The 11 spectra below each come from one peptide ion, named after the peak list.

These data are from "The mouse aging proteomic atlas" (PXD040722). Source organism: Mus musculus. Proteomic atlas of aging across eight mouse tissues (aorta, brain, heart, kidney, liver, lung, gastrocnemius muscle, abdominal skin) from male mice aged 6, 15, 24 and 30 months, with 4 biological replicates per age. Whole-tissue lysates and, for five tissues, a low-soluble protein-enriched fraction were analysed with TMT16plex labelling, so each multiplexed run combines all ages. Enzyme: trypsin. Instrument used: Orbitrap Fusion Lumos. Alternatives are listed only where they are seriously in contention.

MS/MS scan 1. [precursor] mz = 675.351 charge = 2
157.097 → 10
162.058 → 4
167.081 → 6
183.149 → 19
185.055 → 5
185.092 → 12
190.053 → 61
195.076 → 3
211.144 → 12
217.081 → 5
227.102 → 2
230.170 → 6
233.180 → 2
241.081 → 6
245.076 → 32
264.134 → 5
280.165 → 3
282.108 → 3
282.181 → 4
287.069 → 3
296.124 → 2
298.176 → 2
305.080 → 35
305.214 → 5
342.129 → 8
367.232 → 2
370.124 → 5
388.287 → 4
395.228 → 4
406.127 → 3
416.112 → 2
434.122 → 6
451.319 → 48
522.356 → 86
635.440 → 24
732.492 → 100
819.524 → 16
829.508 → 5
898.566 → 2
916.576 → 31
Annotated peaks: 451.32 y_1; 522.36 y_2; 635.44 y_3; 732.49 y_4; 819.52 y_5; 916.58 y_6; 190.05 b_1; 305.08 b_2; 434.12 b_3; 898.57 y_6-H2O; 241.08 b_2-CH4SO; 287.07 b_2-H2O; 370.12 b_3-CH4SO; 416.11 b_3-H2O; 162.06 a_1; 406.13 a_3; 157.10 internal PS-CO; 167.08 internal PS-H2O; 183.15 internal PL-CO; 185.09 internal PS; 211.14 internal PL; 217.08 internal DE-CO; 227.10 internal EP; 245.08 internal DE; 280.17 internal SPL-H2O; 282.18 internal PLA; 298.18 internal SPL; 342.13 internal DEP; 395.23 internal PSPL; 305.21 whole tag
Putative peptide: (+42.01)-M(+15.99)DEPSPLAK(+304.21) (0.99)
PTMs: acetylation on the N-terminus, oxidation on M1 and a TMTpro tag on K9 | Share of listed intensity explained: 94% | Cleavages seen: 8 of 8 | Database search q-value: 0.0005 | Taxon: Mus musculus | Precursor neutral mass: 1348.687 Da

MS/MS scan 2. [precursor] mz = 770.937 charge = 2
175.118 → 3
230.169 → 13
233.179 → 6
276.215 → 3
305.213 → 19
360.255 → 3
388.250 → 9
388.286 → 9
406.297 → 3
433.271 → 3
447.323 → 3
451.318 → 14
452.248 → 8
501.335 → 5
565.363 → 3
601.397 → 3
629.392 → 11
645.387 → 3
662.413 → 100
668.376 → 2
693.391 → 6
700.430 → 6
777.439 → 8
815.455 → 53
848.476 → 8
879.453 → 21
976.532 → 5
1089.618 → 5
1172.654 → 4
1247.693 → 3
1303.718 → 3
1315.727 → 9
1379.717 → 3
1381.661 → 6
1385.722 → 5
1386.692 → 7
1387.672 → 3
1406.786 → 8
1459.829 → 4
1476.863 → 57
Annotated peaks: 451.32 y_1; 565.36 y_2; 662.41 y_3; 777.44 y_4; 848.48 y_5; 976.53 y_6; 1089.62 y_7; 452.25 b_1; 693.39 b_3; 879.45 b_5; 645.39 y_3-NH3; 501.34 b_2-CH4SO; 629.39 b_3-CH4SO; 700.43 b_4-CH4SO; 815.46 b_5-CH4SO; 305.21 whole tag
Putative peptide: (+304.21)-M(+15.99)LQADPNK(+304.21) (0.99)
PTMs: a TMTpro tag on the N-terminus, oxidation on M1 and a TMTpro tag on K8 | Share of listed intensity explained: 61% | Cleavages seen: 7 of 7 | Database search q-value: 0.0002 | Taxon: Mus musculus | Precursor neutral mass: 1539.859 Da

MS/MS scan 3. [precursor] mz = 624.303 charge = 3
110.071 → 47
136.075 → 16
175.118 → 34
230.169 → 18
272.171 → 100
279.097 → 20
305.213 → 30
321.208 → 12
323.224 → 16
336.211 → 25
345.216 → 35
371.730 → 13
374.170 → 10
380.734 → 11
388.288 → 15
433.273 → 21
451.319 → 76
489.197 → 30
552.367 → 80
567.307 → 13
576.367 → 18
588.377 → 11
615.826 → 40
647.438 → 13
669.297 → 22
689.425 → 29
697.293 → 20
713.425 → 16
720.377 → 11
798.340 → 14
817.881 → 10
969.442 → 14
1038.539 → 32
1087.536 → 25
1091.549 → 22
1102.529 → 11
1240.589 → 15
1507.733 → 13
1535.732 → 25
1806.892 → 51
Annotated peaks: 175.12 y_1; 272.17 y_2; 1102.53 y_9; 567.31 b_2; 969.44 b_6; 1240.59 y_11-CH4SO; 1535.73 b_11-CH4SO; 305.21 whole tag
Putative peptide: (+304.21)-FDSDAETPRM(+15.99)EPR (0.90)
PTMs: a TMTpro tag on the N-terminus and oxidation on M10 | Share of listed intensity explained: 23% | Cleavages seen: 5 of 12 | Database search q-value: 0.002 | Precursor neutral mass: 1869.887 Da

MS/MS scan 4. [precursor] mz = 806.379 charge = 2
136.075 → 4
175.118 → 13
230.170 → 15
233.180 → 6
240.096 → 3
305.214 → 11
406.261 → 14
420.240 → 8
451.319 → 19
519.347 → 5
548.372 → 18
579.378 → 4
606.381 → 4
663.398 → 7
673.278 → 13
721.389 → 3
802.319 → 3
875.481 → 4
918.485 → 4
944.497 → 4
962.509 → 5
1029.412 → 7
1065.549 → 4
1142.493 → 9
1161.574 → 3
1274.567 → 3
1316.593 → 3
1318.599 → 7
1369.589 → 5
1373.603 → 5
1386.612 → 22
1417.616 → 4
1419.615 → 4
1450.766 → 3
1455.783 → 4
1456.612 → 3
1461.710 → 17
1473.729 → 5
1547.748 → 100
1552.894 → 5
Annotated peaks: 175.12 y_1; 673.28 y_5; 802.32 y_6; 406.26 b_1; 519.35 b_2; 606.38 b_3; 663.40 b_4; 1029.41 y_9-CH4SO; 1142.49 y_10-CH4SO; 875.48 b_6-CH4SO; 962.51 b_7-CH4SO; 1274.57 b_9-CH4SO; 1419.62 b_10-H2O; 136.08 immonium Y; 305.21 whole tag
Putative peptide: [+304.2071]-TLSGM[+15.9949]ESYC[+45.9877]VR (0.90)
Taxon: Mus musculus | Precursor neutral mass: 1610.743 Da

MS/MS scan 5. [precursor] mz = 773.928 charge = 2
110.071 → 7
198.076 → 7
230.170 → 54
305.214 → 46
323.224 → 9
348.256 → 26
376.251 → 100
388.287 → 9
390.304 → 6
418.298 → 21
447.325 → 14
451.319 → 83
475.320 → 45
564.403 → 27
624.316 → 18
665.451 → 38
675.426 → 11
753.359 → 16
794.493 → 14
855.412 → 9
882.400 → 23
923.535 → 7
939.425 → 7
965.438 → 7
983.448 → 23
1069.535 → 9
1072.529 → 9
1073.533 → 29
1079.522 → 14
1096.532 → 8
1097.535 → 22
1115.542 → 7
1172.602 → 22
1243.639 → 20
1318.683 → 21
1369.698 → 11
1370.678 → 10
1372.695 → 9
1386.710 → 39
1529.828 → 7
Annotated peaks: 451.32 y_1; 564.40 y_2; 665.45 y_3; 794.49 y_4; 923.54 y_5; 1072.53 y_6; 376.25 b_1; 475.32 b_2; 624.32 b_3; 753.36 b_4; 882.40 b_5; 983.45 b_6; 1096.53 b_7; 965.44 b_6-H2O; 348.26 a_1; 447.33 a_2; 305.21 whole tag
Putative peptide: [+304.2071]-AVC[+45.9877]EETLK[+304.2071] (0.90)
Taxon: Mus musculus | Precursor neutral mass: 1545.841 Da

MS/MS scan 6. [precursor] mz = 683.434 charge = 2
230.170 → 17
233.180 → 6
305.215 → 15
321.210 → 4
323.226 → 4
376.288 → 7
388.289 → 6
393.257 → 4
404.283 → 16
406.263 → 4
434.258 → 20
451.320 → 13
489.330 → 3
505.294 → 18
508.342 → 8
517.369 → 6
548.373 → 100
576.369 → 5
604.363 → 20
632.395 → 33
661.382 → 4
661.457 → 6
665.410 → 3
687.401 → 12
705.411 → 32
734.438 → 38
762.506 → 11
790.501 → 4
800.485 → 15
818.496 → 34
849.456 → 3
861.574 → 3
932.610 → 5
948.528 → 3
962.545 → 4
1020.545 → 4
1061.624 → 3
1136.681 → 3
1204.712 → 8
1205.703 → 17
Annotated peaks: 451.32 y_1; 548.37 y_2; 661.46 y_3; 762.51 y_4; 861.57 y_5; 932.61 y_6; 434.26 b_1; 505.29 b_2; 604.36 b_3; 705.41 b_4; 818.50 b_5; 687.40 b_4-H2O; 800.49 b_5-H2O; 406.26 a_1; 576.37 a_3; 790.50 a_5; 305.22 whole tag
Putative peptide: (+304.21)-EAVTIPK(+304.21) (0.99)
PTMs: a TMTpro tag on the N-terminus and a TMTpro tag on K7 | Share of listed intensity explained: 61% | Cleavages seen: 6 of 6 | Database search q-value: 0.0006 | Precursor neutral mass: 1364.853 Da

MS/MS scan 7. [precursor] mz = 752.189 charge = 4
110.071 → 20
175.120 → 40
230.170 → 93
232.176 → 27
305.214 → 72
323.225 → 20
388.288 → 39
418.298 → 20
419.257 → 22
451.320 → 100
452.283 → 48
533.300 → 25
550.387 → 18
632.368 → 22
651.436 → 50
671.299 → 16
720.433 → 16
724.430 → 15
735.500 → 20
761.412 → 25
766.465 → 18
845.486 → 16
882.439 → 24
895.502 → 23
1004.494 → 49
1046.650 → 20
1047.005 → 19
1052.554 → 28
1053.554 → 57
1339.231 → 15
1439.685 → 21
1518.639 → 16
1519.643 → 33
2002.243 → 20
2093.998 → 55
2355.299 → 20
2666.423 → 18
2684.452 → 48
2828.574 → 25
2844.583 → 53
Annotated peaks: 451.32 y_1; 550.39 y_2; 651.44 y_3; 766.47 y_4; 895.50 y_5; 2002.24 y_9; 419.26 b_1; 533.30 b_2; 632.37 b_3; 761.41 b_4; 1004.49 b_6; 2355.30 b_12; 305.21 whole tag
Putative peptide: (+304.21)-NNVEQDLK(+304.21)EK(+304.21)EDTVK(+304.21) (0.99)
PTMs: a TMTpro tag on the N-terminus, a TMTpro tag on K8, a TMTpro tag on K10 and a TMTpro tag on K15 | Share of listed intensity explained: 36% | Cleavages seen: 10 of 14 | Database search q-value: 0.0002 | Taxon: Mus musculus | Precursor neutral mass: 3004.727 Da

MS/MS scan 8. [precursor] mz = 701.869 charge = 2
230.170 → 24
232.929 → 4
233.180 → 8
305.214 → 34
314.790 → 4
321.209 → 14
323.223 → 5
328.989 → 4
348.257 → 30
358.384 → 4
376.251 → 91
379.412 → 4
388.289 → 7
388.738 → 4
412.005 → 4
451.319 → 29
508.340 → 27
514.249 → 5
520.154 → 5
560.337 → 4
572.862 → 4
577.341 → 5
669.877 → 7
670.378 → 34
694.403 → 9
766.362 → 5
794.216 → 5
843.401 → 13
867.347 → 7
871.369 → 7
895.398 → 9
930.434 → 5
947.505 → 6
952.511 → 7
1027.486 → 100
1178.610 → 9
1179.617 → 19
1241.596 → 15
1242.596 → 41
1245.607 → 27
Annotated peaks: 451.32 y_1; 508.34 y_2; 694.40 y_4; 843.40 y_5; 930.43 y_6; 1027.49 y_7; 514.25 y_7^2; 376.25 b_1; 560.34 b_3; 895.40 b_6; 348.26 a_1; 520.15 internal PSC[+45.9877]GE; 305.21 whole tag
Putative peptide: [+304.2071]-APSC[+45.9877]GEGK[+304.2071] (0.90)
Taxon: Mus musculus | Precursor neutral mass: 1401.723 Da

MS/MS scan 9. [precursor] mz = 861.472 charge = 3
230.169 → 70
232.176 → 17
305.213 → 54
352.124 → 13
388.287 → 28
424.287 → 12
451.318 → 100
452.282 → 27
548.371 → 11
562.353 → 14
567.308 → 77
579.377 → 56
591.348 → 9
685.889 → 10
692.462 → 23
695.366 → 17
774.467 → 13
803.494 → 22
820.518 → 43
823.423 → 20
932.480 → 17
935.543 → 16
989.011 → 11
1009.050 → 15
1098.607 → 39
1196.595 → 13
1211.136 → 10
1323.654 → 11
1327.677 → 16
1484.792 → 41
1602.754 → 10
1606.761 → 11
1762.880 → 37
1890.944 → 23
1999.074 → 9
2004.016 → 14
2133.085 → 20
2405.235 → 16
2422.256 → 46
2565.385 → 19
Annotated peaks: 451.32 y_1; 579.38 y_2; 692.46 y_3; 820.52 y_4; 935.54 y_5; 1098.61 y_6; 1327.68 y_8; 452.28 b_1; 567.31 b_2; 695.37 b_3; 823.42 b_4; 1484.79 b_7; 1762.88 b_9; 1890.94 b_10; 2004.02 b_11; 562.35 y_2-NH3; 803.49 y_4-NH3; 1999.07 y_11-NH3; 424.29 a_1; 305.21 whole tag
Putative peptide: (+304.21)-FDQQK(+304.21)NDYDQLQK(+304.21) (0.99)
PTMs: a TMTpro tag on the N-terminus, a TMTpro tag on K5 and a TMTpro tag on K13 | Share of listed intensity explained: 64% | Cleavages seen: 11 of 12 | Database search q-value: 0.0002 | Taxon: Mus musculus | Precursor neutral mass: 2581.394 Da

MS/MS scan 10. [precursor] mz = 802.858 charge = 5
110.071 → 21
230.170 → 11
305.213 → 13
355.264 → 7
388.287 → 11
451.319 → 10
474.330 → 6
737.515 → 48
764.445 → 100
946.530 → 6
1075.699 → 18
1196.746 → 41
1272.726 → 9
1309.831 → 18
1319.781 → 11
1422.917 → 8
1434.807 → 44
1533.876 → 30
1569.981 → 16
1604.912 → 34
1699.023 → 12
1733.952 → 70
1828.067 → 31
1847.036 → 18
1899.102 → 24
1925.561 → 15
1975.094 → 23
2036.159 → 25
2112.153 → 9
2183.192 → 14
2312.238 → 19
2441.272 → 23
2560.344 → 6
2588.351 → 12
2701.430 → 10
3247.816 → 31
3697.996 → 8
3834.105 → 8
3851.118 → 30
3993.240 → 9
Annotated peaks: 451.32 y_1; 764.45 y_4; 1196.75 y_5; 1309.83 y_6; 1422.92 y_7; 1569.98 y_8; 1699.02 y_9; 1828.07 y_10; 1899.10 y_11; 2036.16 y_12; 737.52 b_1; 474.33 b_3^2; 1319.78 b_6; 1434.81 b_7; 1533.88 b_8; 1604.91 b_9; 1733.95 b_10; 1847.04 b_11; 1975.09 b_12; 2112.15 b_13; 2183.19 b_14; 2312.24 b_15; 2441.27 b_16; 2588.35 b_17; 2701.43 b_18; 2560.34 a_17; 110.07 immonium H; 305.21 whole tag
Putative peptide: (+304.21)-K(+304.21)PLQEDDVAEIQHAEEFLIK(+304.21)PESK(+304.21) (0.99)
PTMs: a TMTpro tag on the N-terminus, a TMTpro tag on K1, a TMTpro tag on K20 and a TMTpro tag on K24 | Share of listed intensity explained: 81% | Cleavages seen: 18 of 23 | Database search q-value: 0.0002 | Taxon: Mus musculus | Precursor neutral mass: 4009.254 Da

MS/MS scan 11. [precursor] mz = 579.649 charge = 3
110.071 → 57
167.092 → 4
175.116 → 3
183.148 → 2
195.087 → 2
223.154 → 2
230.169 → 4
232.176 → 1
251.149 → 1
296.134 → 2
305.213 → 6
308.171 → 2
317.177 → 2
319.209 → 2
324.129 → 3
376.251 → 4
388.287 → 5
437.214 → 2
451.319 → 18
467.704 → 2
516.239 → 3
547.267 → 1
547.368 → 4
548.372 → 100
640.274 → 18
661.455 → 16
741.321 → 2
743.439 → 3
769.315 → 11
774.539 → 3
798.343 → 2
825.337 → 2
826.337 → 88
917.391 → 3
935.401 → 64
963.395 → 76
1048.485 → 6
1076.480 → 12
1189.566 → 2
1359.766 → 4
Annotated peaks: 451.32 y_1; 548.37 y_2; 661.46 y_3; 774.54 y_4; 376.25 b_1; 640.27 b_3; 769.32 b_4; 826.34 b_5; 963.40 b_6; 1076.48 b_7; 1189.57 b_8; 741.32 a_4; 798.34 a_5; 935.40 a_6; 1048.49 a_7; 167.09 internal GH-CO; 195.09 internal GH; 223.15 internal HI-CO; 251.15 internal HI; 308.17 internal GHI; 324.13 internal EGH; 437.21 internal EGHI; 110.07 immonium H; 305.21 whole tag
Putative peptide: [+304.2071]-AC[+45.9877]DEGHIIPK[+304.2071] (0.90)
Taxon: Mus musculus | Precursor neutral mass: 1735.925 Da